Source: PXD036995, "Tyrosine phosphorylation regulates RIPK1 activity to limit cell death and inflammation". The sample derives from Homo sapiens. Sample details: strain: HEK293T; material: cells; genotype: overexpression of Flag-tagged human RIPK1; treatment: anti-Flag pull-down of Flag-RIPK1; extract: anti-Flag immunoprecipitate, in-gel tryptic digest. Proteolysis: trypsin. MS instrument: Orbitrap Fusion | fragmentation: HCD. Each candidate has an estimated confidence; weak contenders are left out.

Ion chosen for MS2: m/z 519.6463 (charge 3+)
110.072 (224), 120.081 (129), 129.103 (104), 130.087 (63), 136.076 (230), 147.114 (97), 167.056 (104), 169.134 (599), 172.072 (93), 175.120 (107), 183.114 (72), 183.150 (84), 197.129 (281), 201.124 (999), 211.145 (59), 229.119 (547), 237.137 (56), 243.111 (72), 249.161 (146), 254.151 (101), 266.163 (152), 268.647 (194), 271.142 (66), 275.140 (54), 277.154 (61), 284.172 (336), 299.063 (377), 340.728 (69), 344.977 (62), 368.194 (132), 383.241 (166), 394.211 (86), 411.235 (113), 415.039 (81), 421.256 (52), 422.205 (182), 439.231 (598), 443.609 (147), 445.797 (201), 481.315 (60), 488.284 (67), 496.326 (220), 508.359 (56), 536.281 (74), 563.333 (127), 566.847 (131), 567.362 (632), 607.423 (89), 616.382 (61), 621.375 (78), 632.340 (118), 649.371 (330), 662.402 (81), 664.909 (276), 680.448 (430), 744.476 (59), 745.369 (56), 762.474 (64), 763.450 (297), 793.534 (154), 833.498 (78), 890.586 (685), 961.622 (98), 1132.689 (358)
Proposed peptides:
- VEPVGNAPLLALVHK (secure)
Modified residues: none
Precursor error: +5.4 ppm
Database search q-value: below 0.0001
Organism: Homo sapiens
Measured neutral mass: 1555.917 Da
Labelled peaks:
* 147.11 = y1
* 284.17 = y2
* 383.24 = y3
* 496.33 = y4
* 567.36 = y5
* 680.45 = y6
* 340.73 = y6^2
* 793.53 = y7
* 890.59 = y8
* 445.80 = y8^2
* 961.62 = y9
* 481.32 = y9^2
* 1132.69 = y11
* 566.85 = y11^2
* 616.38 = y12^2
* 664.91 = y13^2
* 443.61 = y13^3
* 229.12 = b2
* 129.10 = y1-18
* 130.09 = y1-17
* 266.16 = y2-18
* 201.12 = a2
* 169.13 = int. PV-28
* 172.07 = int. GN
* 183.15 = int. PL-28
* 197.13 = int. PV
* 211.15 = int. PL
* 237.14 = int. VH
* 243.11 = int. GNA
* 254.15 = int. PVG
* 271.14 = int. VGN
* 368.19 = int. PVGN
* 439.23 = int. PVGNA
* 536.28 = int. PVGNAP
* 607.42 = int. PLLALV
* 110.07 = Imm-H
Likely also present: YLTVAAVFR, 2+, precursor 520.30. Ions: y1 175.12, b2 277.15, y3 421.26, y5 563.33, y6 662.40, y7 763.45